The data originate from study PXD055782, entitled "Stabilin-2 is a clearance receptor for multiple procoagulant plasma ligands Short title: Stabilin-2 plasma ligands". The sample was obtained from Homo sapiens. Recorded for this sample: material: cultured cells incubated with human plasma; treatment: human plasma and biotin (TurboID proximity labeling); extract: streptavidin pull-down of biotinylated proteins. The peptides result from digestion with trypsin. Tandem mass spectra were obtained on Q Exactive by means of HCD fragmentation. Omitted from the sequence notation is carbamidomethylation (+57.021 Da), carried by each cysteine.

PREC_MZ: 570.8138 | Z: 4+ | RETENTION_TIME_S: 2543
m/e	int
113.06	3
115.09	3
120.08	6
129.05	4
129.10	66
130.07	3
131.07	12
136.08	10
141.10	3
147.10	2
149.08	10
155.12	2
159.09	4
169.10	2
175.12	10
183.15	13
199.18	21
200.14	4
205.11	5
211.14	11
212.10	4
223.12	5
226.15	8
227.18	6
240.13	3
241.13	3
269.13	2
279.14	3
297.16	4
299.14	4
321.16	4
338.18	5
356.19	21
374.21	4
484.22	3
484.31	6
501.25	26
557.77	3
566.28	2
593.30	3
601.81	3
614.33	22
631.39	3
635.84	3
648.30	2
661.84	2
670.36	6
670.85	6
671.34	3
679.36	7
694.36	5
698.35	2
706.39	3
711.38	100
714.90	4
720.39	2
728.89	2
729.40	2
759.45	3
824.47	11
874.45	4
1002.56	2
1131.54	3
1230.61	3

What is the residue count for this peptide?
It contains 19 residues.

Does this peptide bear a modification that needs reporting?
No, none.

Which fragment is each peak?
175.12 = y1 +R | 338.18 = y2 +Y | 501.25 = y3 +Y | 614.33 = y4 +L | 711.38 = y5 +P | 356.19 = y5++ | 824.47 = y6 +L | 227.18 = b2 +LI | 484.31 = b4 +KE | 631.39 = b5 +F | 1002.56 = b8 +QDK | 635.84 = b11++ +GPN | 679.36 = b12++ +S | 728.89 = b13++ +V | 321.16 = y2-NH3 | 484.22 = y3-NH3 | 694.36 = y5-NH3 | 670.36 = b12-H2O++ | 670.85 = b12-NH3++ | 199.18 = a2 | 183.15 = int. LP-CO | 211.14 = int. LP | 212.10 = int. PN | 269.13 = int. GPN | 299.14 = int. PNS | 374.21 = int. PLY | 120.08 = Imm-F | 136.08 = Imm-Y | 729.40 = b13++ 13C

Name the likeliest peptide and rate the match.
LIKEFQDKGPNSVLPLYYR
Est. probability: 0.99

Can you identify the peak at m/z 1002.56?
The signal at m/z 1002.56 corresponds to b8, namely the first 8 residues (LIKEFQDK), charge 1+.

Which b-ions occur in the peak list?
b2, b4, b5, b8, b11, b12 and b13.

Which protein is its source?
Biotin--protein ligase (HLCS, P50747), residues 647 to 665.

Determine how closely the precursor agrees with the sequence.
From the calculated m/z, 570.8151, an error of -2.3 ppm follows.